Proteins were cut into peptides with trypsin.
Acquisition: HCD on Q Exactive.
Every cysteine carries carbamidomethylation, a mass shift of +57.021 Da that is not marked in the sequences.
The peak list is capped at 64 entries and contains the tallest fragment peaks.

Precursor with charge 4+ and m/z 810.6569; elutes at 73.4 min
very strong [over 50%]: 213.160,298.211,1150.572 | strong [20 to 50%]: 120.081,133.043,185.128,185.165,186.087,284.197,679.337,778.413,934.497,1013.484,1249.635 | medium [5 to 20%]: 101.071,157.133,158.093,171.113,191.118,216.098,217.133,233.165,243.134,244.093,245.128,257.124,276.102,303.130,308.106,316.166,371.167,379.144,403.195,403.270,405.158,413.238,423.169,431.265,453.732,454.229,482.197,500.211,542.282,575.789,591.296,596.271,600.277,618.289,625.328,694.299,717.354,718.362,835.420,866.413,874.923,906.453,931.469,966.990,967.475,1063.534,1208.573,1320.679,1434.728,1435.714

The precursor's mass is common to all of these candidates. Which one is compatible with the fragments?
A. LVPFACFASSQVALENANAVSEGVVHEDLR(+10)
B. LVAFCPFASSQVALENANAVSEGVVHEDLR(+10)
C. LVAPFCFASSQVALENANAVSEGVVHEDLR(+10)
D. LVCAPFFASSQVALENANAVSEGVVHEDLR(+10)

LVAFCPFASSQVALENANAVSEGVVHEDLR(+10), listed as B. b and y ions matched to peaks: 21 for A, 24 for B, 22 for C and 21 for D.

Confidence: high, 99%
Fragment assignments:
- 101.07: imm(Q)
- 120.08: imm(F)
- 133.04: imm(C(cam))
- 158.09: int. NA-28
- 171.11: int. VA
- 185.13: y1
- 185.17: a2
- 186.09: int. NA
- 213.16: b2
- 216.10: int. SQ
- 217.13: int. PF-28
- 243.13: int. LE
- 244.09: int. EN
- 245.13: int. PF
- 257.12: int. ANA
- 284.20: b3
- 298.21: y2
- 303.13: int. SSQ
- 308.11: int. FC
- 316.17: int. PFA
- 371.17: int. NANA
- 379.14: int. AFC
- 403.20: int. PFAS
- 403.27: a4
- 405.16: int. FCP
- 413.24: y3
- 431.27: b4
- 542.28: y4
- 575.79: y10^2
- 591.30: b5
- 618.29: int. PFASSQ
- 625.33: y11^2
- 679.34: y5
- 778.41: y6
- 835.42: b7
- 866.41: y16-17^2
- 874.92: y16^2
- 906.45: b8
- 931.47: y17^2
- 934.50: y8
- 966.99: y18^2
- 1063.53: y9
- 1150.57: y10
- 1208.57: b11
- 1249.64: y11
- 1320.68: y12
- 1434.73: y13